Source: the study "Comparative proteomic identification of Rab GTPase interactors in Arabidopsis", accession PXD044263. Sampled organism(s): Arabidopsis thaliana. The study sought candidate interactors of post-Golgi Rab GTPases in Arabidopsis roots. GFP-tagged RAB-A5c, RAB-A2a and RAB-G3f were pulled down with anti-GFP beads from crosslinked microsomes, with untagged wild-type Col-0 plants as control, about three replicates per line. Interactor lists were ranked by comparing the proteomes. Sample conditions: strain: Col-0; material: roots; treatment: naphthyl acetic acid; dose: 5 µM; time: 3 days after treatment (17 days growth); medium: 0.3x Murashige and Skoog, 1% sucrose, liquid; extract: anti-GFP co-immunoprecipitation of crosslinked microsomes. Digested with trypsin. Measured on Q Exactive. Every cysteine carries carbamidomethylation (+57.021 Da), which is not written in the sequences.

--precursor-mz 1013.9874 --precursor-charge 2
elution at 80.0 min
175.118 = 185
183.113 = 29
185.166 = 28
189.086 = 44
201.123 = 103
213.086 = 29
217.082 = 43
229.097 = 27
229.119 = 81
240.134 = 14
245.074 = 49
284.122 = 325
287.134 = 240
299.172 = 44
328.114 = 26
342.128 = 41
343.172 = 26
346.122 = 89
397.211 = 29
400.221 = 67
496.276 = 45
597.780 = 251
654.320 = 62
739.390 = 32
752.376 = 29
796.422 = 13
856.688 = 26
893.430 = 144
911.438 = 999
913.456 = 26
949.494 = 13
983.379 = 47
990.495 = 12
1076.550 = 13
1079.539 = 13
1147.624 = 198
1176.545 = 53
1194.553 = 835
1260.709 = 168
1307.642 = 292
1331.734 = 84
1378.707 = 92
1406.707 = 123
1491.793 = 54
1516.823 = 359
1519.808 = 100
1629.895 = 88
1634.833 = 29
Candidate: EGRPWIGDPADIVLDETSG
How sure: confident, 99%
Also possible: none
Share of listed intensity explained: 68%
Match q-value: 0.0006
Precursor neutral mass: 2025.960 Da
Order taken from the database: E1-R3, P4-I6, P9-A10, E16-G19
Identified fragments:
ion	m/z
int TS	189.086
int DI-CO	201.123
int DP	213.086
int DI	229.119
int DPA	284.122
int DET-H2O	328.114
b3	343.172
int DET	346.122
int PADI	397.211
int PADIV	496.276
b11^2+	597.780
b12^2+	654.320
b6	739.390
b7	796.422
b8-H2O	893.430
b8	911.438
b9-H2O	990.495
b10	1079.539
b11-H2O	1176.545
b11	1194.553
b12	1307.642
a13	1378.707
b13	1406.707
a14	1491.793
b14	1519.808
b15	1634.833